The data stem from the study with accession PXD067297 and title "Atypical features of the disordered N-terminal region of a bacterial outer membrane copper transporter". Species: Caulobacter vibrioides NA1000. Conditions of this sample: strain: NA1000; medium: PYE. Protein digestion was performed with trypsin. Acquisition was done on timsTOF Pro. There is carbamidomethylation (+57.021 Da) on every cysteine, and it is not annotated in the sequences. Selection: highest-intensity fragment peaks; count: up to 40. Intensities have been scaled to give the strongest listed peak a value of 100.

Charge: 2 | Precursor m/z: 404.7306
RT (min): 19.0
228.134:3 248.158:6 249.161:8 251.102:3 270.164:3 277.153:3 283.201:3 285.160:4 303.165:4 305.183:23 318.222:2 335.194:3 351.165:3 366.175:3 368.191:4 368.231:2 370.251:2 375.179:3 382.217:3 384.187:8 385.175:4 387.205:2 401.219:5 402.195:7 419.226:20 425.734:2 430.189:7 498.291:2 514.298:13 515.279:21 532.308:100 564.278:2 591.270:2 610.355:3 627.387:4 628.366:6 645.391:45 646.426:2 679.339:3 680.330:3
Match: YILNGTK - 99%
Calculated mass: 807.4491 Da; Precursor mass error: -3.0 ppm; Bonds covered: 5 of 6; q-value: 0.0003; Protein: Isovaleryl-CoA dehydrogenase, mitochondrial (CCNA_02254, A0A0H3C9D3); Position in protein: 156-162; Organism: Caulobacter vibrioides; Residues whose order the peaks leave open: T6-K7
Interpreted peaks: 532.308 (y5), 645.391 (y6), 305.183 (y3), 515.279 (y5-NH3), 419.226 (y4), 514.298 (y5-H2O), 249.161 (a2), 402.195 (y4-NH3), 248.158 (y2), 628.366 (y6-NH3), 401.219 (y4-H2O), 627.387 (y6-H2O), 277.153 (b2), 228.134 (LN internal)